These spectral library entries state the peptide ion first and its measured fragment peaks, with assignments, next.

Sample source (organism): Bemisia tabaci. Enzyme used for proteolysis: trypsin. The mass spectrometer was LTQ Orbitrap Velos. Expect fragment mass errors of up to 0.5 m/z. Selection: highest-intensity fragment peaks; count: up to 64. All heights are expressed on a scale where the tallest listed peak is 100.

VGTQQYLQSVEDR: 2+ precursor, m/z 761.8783
<pre>
290.43;6%,
368.42;5%,
403.33;3%,
419.37;25% [y3],
420.42;3% [y3 isotope],
479.34;4%,
496.30;8% [b5-H2O],
497.37;7%,
514.26;5% [b5],
518.29;13% [y4],
605.27;62% [y5],
606.26;15% [y5 isotope],
615.32;4%,
624.51;13% [y10-H2O^2],
633.41;11% [y10^2],
638.43;4%,
642.28;5%,
643.26;4%,
657.48;3%,
659.28;11% [b6-H2O],
660.27;6%,
675.04;23% [y11-H2O^2],
677.38;8% [b6],
683.89;12% [y11^2],
703.62;5%,
712.47;6% [y12^2],
715.31;5% [y6-H2O],
716.31;10% [y6-NH3],
717.40;3% [y6-NH3 isotope],
725.99;3%,
730.75;5%,
731.41;5%,
733.31;45% [y6],
734.29;12% [y6 isotope],
743.67;7%,
744.44;23%,
753.03;100% [precursor-H2O^2],
753.81;4%,
772.42;8% [b7-H2O],
773.44;6%,
790.36;9% [b7],
796.60;4%,
803.19;9%,
819.35;3%,
846.35;53% [y7],
847.35;17% [y7 isotope],
883.36;4%,
900.39;12% [b8-H2O],
901.37;9%,
918.35;21% [b8],
919.36;9% [b8 isotope],
924.71;5%,
925.57;4%,
987.39;5% [b9-H2O],
1009.35;51% [y8],
1010.40;25% [y8 isotope],
1086.43;8% [b10-H2O],
1104.46;4% [b10],
1105.44;3% [b10 isotope],
1120.43;6% [y9-NH3],
1137.44;28% [y9],
1138.48;14% [y9 isotope],
1233.42;3% [b11],
1348.45;4%
</pre>
Posterior probability: 99%

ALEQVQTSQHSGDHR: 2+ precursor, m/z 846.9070
<pre>
312.36;22% [y2],
571.16;9% [y5],
678.62;4%,
681.55;9%,
690.41;7%,
701.39;4%,
708.31;15% [y6],
718.39;6%,
719.34;4%,
737.63;19%,
738.75;4%,
745.94;8% [y13-H2O^2],
749.32;7%,
755.02;8% [y13^2],
768.54;4%,
781.89;4%,
787.53;8%,
788.27;11%,
793.43;100%,
794.04;48%,
798.36;12%,
810.49;4%,
815.91;9%,
816.52;7%,
820.45;8%,
822.53;7%,
828.59;13%,
829.42;23% [a8],
834.24;5%,
835.08;4%,
836.30;4% [y7],
838.03;49% [precursor-H2O^2],
885.79;9%,
923.36;10% [y8],
924.41;4% [y8 isotope],
926.17;9%,
956.10;4%,
1006.35;4% [y9-H2O],
1023.45;4%,
1024.27;20% [y9],
1025.35;7% [y9 isotope],
1033.55;4%,
1058.63;7%,
1096.64;4%,
1097.57;4%,
1105.51;56% [b10-NH3],
1106.51;19% [b10-NH3 isotope],
1112.90;7%,
1122.41;6% [b10],
1134.42;4% [y10-H2O],
1135.33;7% [y10-NH3],
1140.76;4%,
1152.34;14% [y10],
1153.26;6% [y10 isotope],
1167.02;5%,
1189.58;9%,
1190.35;5%,
1209.45;4% [b11],
1251.54;5% [y11],
1363.45;6% [b13-H2O],
1364.37;4% [b13-H2O isotope],
1381.39;48% [b13],
1382.34;17% [b13 isotope],
1518.52;6% [b14]
</pre>
Posterior probability: 99%

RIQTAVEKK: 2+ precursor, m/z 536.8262
<pre>
222.20;2%,
240.20;9%,
241.26;1%,
257.25;4% [y2-H2O],
258.35;3%,
272.23;9%,
273.37;1%,
275.30;17% [y2],
276.33;2%,
281.20;2%,
386.46;3%,
398.42;2% [b3],
404.48;3%,
409.49;2%,
464.15;2%,
472.98;34%,
496.85;2%,
499.20;2% [b4],
500.28;1% [b4 isotope],
503.22;5% [y4],
504.13;4%,
506.42;1%,
507.44;2%,
510.56;4%,
514.78;3%,
515.57;2%,
518.55;6%,
519.27;15%,
520.19;2%,
527.94;65% [precursor-H2O^2],
528.88;6%,
570.37;8% [b5],
571.40;2% [b5 isotope],
641.48;4%,
642.48;2%,
652.44;1%,
669.38;32% [b6],
670.37;11% [b6 isotope],
675.47;1%,
702.70;2%,
770.39;4% [a7],
771.46;2%,
781.36;3% [b7-NH3],
798.38;100% [b7],
799.37;31% [b7 isotope],
909.48;2% [b8-NH3],
910.43;1% [b8-NH3 isotope],
916.43;2%,
925.47;1%,
926.47;49% [b8],
927.45;23% [b8 isotope],
944.37;4%,
945.51;2%
</pre>
Posterior probability: 99%

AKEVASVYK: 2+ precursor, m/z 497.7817
<pre>
155.13;1%,
175.16;1%,
183.10;2%,
200.10;16% [b2],
201.14;1%,
203.20;1%,
229.06;1%,
255.37;3%,
272.28;3%,
310.46;6%,
311.45;6%,
329.47;10%,
330.43;1%,
332.36;1%,
385.46;3%,
404.24;2%,
410.61;1%,
411.46;1%,
421.83;3%,
428.43;8%,
429.45;1%,
431.40;1%,
439.56;2%,
445.82;3%,
446.52;2%,
449.45;2%,
453.64;2%,
454.35;2%,
462.50;24% [y8^2],
466.40;3%,
467.59;1%,
470.37;2%,
479.40;3%,
480.42;15%,
481.46;2%,
485.22;2%,
488.04;5%,
489.00;22% [precursor-H2O^2],
489.86;3%,
491.06;9%,
562.21;1%,
565.48;1%,
566.63;4%,
567.28;22% [y5],
568.27;5%,
586.41;2%,
621.52;2%,
629.39;3%,
630.60;13%,
631.34;3%,
661.34;3%,
666.37;39% [y6],
667.34;13%,
685.34;5% [b7],
688.07;3%,
777.37;5% [y7-H2O],
778.37;2%,
790.30;6%,
791.33;4%,
795.37;100% [y7],
796.37;37% [y7 isotope],
848.35;5% [b8],
849.42;2% [b8 isotope],
866.46;1%
</pre>
Posterior probability: 99%

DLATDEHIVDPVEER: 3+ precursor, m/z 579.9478
<pre>
201.06;9% [a2],
229.24;6% [b2],
300.33;2%,
315.53;4%,
373.07;2%,
401.40;1%,
433.43;2%,
443.91;1%,
468.51;1%,
480.49;1%,
484.05;2%,
486.41;1%,
488.73;1%,
489.40;1%,
495.31;4%,
497.93;6%,
516.23;1%,
532.31;1%,
534.00;1%,
535.38;1%,
536.15;2%,
539.30;1%,
546.35;4% [b10-H2O^2],
547.29;1%,
555.20;4% [b10^2],
555.92;4%,
558.19;2%,
562.08;4%,
563.21;2%,
565.35;1%,
567.99;8%,
570.40;6%,
571.37;7%,
573.26;1%,
611.89;3% [y10^2],
626.32;1%,
629.28;6% [y5],
630.27;2% [y5 isotope],
652.47;1%,
663.32;2%,
669.42;6% [y11^2],
713.32;2%,
716.81;2%,
720.01;33% [y12^2],
720.79;2%,
737.63;2%,
744.33;7% [y6],
745.33;2% [y6 isotope],
746.51;16% [y13-H2O^2],
747.53;1%,
755.52;100% [y13^2],
756.36;7%,
762.42;1%,
820.47;1%,
842.28;2%,
843.33;2% [y7],
876.39;2%,
881.30;1%,
949.34;5%,
950.33;3%,
989.42;2%,
1020.45;2%,
1021.45;1%,
1109.40;1%
</pre>
Posterior probability: 99%